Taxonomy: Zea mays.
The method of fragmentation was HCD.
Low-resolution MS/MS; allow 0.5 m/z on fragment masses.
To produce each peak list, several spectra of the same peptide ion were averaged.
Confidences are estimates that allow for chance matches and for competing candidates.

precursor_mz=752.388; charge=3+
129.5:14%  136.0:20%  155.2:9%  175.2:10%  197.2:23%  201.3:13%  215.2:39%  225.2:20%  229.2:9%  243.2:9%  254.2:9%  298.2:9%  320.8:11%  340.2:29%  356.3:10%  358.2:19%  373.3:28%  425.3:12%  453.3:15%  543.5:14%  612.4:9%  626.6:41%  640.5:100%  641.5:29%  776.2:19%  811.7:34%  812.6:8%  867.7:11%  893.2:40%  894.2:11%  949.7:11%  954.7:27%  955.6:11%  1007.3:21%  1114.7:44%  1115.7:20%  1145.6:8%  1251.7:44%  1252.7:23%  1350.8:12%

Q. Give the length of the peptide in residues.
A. Its length is 20 residues.

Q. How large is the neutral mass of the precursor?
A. 2254.142 Da. Working: subtract the proton mass 1.00728 from the m/z, then multiply by 3.

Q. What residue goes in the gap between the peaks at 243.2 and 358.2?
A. Delta = 115.0; match: aspartate (D) (residue mass 115.0).

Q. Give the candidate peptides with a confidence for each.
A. ELDLYASLVHC[Carbamidomethyl]SNLPGLPTR
Posterior probability: 99%

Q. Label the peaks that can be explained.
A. 136.0 immonium Y; 175.2 y1; 215.2 a2; 225.2 b2-H2O; 243.2 b2; 320.8 y6^2+; 340.2 b3-H2O; 356.3 y3-NH3; 358.2 b3; 373.3 y3; 453.3 b4-H2O; 543.5 y5; 626.6 y11^2+; 640.5 y6; 641.5 y6 M+1; 776.2 y14^2+; 811.7 y15^2+; 867.7 y8; 893.2 y16^2+; 949.7 y17^2+; 954.7 y9; 955.6 y9 M+1; 1007.3 y18^2+; 1114.7 y10; 1115.7 y10 M+1; 1251.7 y11; 1252.7 y11 M+1; 1350.8 y12

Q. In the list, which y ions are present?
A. y1, y3, y5, y6, y8, y9, y10, y11, y12, y14, y15, y16, y17 and y18.

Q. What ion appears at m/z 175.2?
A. The ion observed at m/z 175.2 is y1. It represents the last residue (R), charge 1+.

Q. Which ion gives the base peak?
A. The identity of the m/z 640.5 peak is y6: the last 6 residues (PGLPTR), charge 1+.